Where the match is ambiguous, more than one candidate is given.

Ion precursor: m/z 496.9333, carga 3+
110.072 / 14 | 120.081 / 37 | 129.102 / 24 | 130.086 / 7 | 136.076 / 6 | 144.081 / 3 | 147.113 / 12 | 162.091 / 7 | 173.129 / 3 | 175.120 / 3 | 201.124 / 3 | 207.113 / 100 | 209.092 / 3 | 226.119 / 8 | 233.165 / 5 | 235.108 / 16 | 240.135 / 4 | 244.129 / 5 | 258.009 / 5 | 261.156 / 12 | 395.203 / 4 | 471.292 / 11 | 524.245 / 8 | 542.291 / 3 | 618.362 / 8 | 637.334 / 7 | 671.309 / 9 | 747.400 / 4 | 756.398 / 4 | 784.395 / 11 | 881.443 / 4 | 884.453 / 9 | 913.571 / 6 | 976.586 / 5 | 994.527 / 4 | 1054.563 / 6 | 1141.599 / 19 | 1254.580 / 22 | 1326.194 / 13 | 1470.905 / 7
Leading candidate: SFLSGLHEFPLNK
Confidence: very strong
Theoretical neutral mass: 1487.7773 Da
Mass error: +0.5 ppm
Matched intensity: 67%
Bond coverage: 9 of 12
Taxon: Rattus norvegicus
Measured neutral mass: 1487.778 Da
Residues the ladder does not order: S1-F2, G5-L6, P10-L11
Ion assignments:
110.072 / 14 "immonium H" | 120.081 / 37 "immonium F" | 129.102 / 24 "y1-H2O" | 130.086 / 7 "y1-NH3" | 136.076 / 6 "unknown" | 144.081 / 3 "unknown" | 147.113 / 12 "y1" | 162.091 / 7 "unknown" | 173.129 / 3 "internal LS-CO" | 175.120 / 3 "unknown" | 201.124 / 3 "internal LS" | 207.113 / 100 "a2" | 209.092 / 3 "unknown" | 226.119 / 8 "unknown" | 233.165 / 5 "unknown" | 235.108 / 16 "b2" | 240.135 / 4 "unknown" | 244.129 / 5 "y2-NH3" | 258.009 / 5 "unknown" | 261.156 / 12 "y2" | 395.203 / 4 "internal SGLH" | 471.292 / 11 "y4" | 524.245 / 8 "unknown" | 542.291 / 3 "unknown" | 618.362 / 8 "y5" | 637.334 / 7 "unknown" | 671.309 / 9 "unknown" | 747.400 / 4 "y6" | 756.398 / 4 "unknown" | 784.395 / 11 "unknown" | 881.443 / 4 "unknown" | 884.453 / 9 "y7" | 913.571 / 6 "unknown" | 976.586 / 5 "unknown" | 994.527 / 4 "unknown" | 1054.563 / 6 "y9" | 1141.599 / 19 "y10" | 1254.580 / 22 "unknown" | 1326.194 / 13 "unknown" | 1470.905 / 7 "unknown"

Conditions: Material from Rattus norvegicus was analysed. Digestion protease: trypsin. Analysis was carried out on Q Exactive.